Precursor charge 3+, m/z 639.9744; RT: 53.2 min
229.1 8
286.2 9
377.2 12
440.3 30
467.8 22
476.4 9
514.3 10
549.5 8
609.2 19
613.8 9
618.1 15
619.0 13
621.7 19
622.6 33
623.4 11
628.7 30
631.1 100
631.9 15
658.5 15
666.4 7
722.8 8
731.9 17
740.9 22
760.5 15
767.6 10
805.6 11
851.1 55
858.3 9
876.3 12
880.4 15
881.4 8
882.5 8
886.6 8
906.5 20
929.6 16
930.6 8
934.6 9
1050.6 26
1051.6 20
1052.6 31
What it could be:
- M[Oxidation]LDSNVEAIGEDPEAIAK | probable
Modified residues: oxidation on M1; Formula: C80H132N20O32S; Monoisotopic mass: 1916.9037 Da; Error: -1.2 ppm; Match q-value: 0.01; Source protein: Putative aldouronate transport system substrate-binding protein (SAMN02745229_03502, A0A1M6DBY3); Position in protein: 189-206; Organism: Butyrivibrio fibrisolvens; Measured neutral mass: 1916.901 Da; Residues the ladder does not order: M1-E7, G10-D12, P13-I16, A17-K18
Assigned peaks: 628.7: y6, 658.5: b6-H2O, 805.6: b7, 851.1: b16²⁺, 876.3: b8, 929.6: y9, 930.6: y9 M+1

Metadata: The sample was digested using trypsin. MS/MS fragmentation: CID. Fragments were measured at unit resolution, so match them within 0.5 m/z.